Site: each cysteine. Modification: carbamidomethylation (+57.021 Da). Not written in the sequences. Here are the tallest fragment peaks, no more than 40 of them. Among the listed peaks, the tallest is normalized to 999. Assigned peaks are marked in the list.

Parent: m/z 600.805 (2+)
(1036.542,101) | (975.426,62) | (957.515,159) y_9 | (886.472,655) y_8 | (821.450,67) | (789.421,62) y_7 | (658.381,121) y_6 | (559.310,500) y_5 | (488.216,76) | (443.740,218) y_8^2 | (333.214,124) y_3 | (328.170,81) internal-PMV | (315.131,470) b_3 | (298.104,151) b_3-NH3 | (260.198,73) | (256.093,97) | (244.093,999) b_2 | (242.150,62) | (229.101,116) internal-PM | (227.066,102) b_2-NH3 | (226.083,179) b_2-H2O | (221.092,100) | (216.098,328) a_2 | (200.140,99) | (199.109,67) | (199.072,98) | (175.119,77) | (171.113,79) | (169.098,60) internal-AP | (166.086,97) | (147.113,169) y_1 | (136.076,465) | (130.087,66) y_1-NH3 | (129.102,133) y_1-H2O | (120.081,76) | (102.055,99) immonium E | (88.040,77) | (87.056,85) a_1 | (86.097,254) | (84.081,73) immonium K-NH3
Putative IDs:
* NEAPMVPESVK (near certain)
PTMs: none; Chemical formula: C51H85N13O18S; Calculated mass: 1199.5856 Da; Cleavages seen: 7 of 10; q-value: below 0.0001; Source protein: Microtubule-associated protein 6 (Map6, Q7TSJ2); Protein positions: 751-761; Neutral mass: 1199.595 Da; Residues the ladder does not order: N1-E2, P7-E8, S9-V10

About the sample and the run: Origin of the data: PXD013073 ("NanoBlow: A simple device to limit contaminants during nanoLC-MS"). Organism: Mus musculus. The study tests a simple gas-curtain device (NanoBlow) that keeps contaminant ions out of the mass spectrometer inlet during nanoLC-MS. A mouse brain tryptic digest was injected repeatedly at two peptide loads to follow contaminant build-up and peptide identifications over many injections. The sample: material: brain tryptic digest; dose: 100 ng peptide injected. The proteins underwent trypsin digestion. Run on Q Exactive, fragmented with HCD.